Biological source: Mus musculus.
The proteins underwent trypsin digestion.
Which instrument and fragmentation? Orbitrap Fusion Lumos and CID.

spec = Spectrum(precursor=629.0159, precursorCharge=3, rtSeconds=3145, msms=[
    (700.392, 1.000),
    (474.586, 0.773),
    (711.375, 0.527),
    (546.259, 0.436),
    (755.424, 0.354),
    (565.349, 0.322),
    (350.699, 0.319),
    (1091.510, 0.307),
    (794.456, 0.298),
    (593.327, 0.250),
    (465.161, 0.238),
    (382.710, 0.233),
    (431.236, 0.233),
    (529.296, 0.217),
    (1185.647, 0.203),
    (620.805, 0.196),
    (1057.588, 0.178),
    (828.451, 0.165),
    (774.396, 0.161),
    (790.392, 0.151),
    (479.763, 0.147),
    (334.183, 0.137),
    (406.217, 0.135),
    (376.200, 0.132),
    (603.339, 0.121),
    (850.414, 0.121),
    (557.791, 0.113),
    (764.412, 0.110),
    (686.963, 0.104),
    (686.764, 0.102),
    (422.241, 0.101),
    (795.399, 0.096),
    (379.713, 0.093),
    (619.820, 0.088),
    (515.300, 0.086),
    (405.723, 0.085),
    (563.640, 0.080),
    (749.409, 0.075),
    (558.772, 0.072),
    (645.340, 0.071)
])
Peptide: no reliable match